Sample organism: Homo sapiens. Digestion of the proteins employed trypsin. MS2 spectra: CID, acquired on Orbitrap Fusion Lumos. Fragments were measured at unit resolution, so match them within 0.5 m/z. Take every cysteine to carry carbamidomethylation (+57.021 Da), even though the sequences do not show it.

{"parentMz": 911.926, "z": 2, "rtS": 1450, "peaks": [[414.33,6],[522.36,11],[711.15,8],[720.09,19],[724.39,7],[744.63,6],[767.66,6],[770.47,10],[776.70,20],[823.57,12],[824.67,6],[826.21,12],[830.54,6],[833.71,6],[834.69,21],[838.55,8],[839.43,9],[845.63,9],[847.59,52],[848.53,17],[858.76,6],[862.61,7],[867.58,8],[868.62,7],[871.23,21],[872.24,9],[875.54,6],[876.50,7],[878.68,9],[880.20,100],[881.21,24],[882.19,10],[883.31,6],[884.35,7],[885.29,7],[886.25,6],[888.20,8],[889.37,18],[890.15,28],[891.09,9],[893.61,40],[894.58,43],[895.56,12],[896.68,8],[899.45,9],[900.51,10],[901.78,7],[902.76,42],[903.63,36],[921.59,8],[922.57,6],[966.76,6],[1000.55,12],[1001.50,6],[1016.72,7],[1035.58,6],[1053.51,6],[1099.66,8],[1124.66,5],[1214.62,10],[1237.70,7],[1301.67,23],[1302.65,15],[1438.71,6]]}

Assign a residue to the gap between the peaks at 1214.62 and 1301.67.
Here the gap is 87.05, a match for serine (S) with its residue mass of 87.03.

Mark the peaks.
precursor-H2O++ at 902.76, y11 at 1301.67, y13++ at 776.70, y12++ at 720.09, y11 M+1 at 1302.65, y8 at 1000.55, b8 at 823.57, b5 at 522.36, y10 at 1214.62, y6 at 770.47, y7 at 899.45, y12-H2O++ at 711.15, y9 at 1099.66, b7 at 724.39, y15++ at 862.61, y8 M+1 at 1001.50, b10 at 1053.51, b10-H2O at 1035.58, y12 at 1438.71, b8 M+1 at 824.67, b11 at 1124.66

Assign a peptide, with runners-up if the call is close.
VGDLHSDVTEAM(+15.99)LYEK
Certainty: 0.99

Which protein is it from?
Polyadenylate-binding protein 4 (PABPC4, Q13310), residues 15 to 30.

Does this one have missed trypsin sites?
None were missed.

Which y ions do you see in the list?
y6, y7, y8, y9, y10, y11, y12, y13 and y15.